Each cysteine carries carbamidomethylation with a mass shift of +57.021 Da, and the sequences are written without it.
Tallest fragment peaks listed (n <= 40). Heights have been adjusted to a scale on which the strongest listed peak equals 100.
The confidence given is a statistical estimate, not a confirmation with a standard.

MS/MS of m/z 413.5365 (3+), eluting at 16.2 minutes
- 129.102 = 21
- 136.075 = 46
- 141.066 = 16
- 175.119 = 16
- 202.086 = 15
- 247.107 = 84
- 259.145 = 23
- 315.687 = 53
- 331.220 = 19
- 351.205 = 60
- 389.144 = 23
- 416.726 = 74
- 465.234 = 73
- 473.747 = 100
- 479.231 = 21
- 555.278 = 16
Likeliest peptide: EYNMALGERR - very strong, 99%
Theoretical neutral mass: 1237.5874 Da
Precursor mass error: +0.3 ppm
Cleavages seen: 8 of 9
Precursor neutral mass: 1237.588 Da
Stretches of unproven order: G7-E8
What each peak is:
- 129.102 = 21 = ?
- 136.075 = 46 = imm. Y
- 141.066 = 16 = ?
- 175.119 = 16 = y1
- 202.086 = 15 = ?
- 247.107 = 84 = ?
- 259.145 = 23 = y4(2+)
- 315.687 = 53 = y5(2+)
- 331.220 = 19 = y2
- 351.205 = 60 = y6(2+)
- 389.144 = 23 = b3-18
- 416.726 = 74 = y7(2+)
- 465.234 = 73 = y8-17(2+)
- 473.747 = 100 = y8(2+)
- 479.231 = 21 = ?
- 555.278 = 16 = y9(2+)

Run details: Conditions of this sample: material: biological traces on historical clothing; extract: SDS-PAGE single band, trypsin digest. Proteolysis was carried out with trypsin. Spectra were acquired on Orbitrap Astral.